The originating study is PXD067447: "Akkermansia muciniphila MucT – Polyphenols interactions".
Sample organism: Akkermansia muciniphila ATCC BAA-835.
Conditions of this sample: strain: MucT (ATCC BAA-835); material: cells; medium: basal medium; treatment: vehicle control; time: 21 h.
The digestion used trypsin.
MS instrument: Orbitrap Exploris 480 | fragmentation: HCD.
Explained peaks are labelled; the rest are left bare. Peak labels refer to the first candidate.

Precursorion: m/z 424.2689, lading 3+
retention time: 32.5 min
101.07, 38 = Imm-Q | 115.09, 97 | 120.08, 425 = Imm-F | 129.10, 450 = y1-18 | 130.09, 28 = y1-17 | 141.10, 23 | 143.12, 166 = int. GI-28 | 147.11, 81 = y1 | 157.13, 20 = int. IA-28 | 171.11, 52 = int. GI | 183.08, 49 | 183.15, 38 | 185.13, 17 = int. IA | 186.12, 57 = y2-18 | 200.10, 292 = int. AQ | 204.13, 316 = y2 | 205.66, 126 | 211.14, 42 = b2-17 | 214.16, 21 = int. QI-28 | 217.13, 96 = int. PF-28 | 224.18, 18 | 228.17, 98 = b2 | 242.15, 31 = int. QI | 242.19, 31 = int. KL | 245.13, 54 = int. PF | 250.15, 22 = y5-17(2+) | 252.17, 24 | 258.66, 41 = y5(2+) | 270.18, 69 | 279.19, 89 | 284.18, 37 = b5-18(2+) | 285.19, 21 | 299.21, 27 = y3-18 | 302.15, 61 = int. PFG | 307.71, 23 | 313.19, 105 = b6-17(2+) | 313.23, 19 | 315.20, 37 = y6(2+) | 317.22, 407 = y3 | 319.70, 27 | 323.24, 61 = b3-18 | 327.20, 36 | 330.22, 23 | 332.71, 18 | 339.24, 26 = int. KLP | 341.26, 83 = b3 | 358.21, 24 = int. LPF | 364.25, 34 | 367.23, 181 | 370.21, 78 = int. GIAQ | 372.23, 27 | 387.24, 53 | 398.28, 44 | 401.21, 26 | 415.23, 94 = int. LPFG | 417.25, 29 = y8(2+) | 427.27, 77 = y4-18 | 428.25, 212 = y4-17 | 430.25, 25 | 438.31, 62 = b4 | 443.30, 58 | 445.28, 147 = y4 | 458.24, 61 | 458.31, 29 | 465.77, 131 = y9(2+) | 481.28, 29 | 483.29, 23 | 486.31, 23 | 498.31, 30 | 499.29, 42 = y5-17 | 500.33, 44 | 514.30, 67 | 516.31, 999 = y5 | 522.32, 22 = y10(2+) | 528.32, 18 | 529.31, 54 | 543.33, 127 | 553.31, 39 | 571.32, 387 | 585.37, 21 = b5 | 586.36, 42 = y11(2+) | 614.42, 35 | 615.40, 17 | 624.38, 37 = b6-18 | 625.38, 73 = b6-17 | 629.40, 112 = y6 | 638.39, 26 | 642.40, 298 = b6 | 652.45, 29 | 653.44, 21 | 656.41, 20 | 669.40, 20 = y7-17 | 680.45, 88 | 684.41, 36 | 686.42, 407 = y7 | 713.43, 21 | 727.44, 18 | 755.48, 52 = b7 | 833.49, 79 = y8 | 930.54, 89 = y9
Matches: {"VKLPFGIAQIGK": 0.99}
Modified residues: none
Precursor error: +3.1 ppm
Precursor neutral mass: 1269.785 Da